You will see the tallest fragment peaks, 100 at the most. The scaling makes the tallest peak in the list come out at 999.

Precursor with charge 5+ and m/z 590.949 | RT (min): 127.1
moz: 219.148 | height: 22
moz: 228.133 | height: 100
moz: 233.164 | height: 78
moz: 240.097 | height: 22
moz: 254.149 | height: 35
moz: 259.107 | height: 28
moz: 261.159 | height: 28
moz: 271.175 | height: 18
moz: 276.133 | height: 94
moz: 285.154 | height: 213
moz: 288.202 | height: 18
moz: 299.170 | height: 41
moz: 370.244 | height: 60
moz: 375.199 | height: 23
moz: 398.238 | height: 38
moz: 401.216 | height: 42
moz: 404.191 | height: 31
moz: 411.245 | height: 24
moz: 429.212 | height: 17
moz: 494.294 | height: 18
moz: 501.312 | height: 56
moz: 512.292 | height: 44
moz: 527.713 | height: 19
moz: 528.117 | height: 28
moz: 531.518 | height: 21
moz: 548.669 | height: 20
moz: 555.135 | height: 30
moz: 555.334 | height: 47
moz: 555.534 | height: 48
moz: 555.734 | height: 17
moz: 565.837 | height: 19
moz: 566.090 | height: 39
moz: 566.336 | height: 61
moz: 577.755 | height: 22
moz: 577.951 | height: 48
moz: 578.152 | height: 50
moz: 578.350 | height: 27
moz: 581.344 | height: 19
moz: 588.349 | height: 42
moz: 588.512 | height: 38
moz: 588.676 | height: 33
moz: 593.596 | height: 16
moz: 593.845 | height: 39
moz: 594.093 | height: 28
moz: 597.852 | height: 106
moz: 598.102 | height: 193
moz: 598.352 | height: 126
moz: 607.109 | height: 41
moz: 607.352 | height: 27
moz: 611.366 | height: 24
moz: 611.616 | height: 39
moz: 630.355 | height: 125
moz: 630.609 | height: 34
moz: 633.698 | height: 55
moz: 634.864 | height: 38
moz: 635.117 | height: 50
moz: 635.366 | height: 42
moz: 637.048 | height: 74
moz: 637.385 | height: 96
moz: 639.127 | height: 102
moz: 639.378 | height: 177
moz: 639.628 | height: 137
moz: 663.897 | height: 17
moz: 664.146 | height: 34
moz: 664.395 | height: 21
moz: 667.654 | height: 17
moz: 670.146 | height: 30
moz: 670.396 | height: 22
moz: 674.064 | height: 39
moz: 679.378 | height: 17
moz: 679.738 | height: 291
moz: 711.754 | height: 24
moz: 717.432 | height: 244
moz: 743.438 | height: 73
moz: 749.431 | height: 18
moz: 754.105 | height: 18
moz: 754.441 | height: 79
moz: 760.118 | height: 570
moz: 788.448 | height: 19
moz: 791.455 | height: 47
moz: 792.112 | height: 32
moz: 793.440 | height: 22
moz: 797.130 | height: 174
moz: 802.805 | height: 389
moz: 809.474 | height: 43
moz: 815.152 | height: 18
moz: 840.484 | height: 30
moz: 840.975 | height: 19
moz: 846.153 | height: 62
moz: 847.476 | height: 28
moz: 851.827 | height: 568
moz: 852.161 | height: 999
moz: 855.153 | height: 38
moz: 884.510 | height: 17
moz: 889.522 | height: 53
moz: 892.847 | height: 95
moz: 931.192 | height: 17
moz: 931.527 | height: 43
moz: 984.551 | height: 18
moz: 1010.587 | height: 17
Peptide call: VANIFQQIQLVLLSRRSPVYITHVR
Confidence: 99%
Theoretical neutral mass: 2949.7029 Da | Explained intensity: 52% | Bond coverage: 11 of 24 | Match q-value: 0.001 | Measured neutral mass: 2949.709 Da | Stretches of unproven order: V1-N3, L10-V11, L12-S17, P18-I21, H23-R25
Fragment ions: 852.161 is y21+++ isotope, 760.118 is y19+++, 851.827 is y21+++, 802.805 is y20+++, 679.738 is y17+++, 717.432 is y18+++, 285.154 is b3, 637.385 is y16+++ isotope, 637.048 is y16+++, 566.336 is y14+++, 370.244 is a4, 889.522 is y22+++, 512.292 is y4, 299.170 is ANI internal, 398.238 is b4, 404.191 is FQQ internal, 840.484 is y14-NH3++, 411.245 is y3, 375.199 is NIF internal, 984.551 is y8, 1010.587 is y17-NH3++

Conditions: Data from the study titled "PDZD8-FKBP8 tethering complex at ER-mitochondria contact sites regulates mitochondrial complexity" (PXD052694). Species of origin: Mus musculus. Conditions of this sample: strain: Neuro2a; material: cells; genotype: Pdzd8-V5-TurboID knock-in; treatment: biotin; dose: 50 µM; time: 30 min; medium: DMEM complete; extract: streptavidin-enriched biotinylated peptides. Peptides were generated by digestion with trypsin. Source instrument: Q Exactive.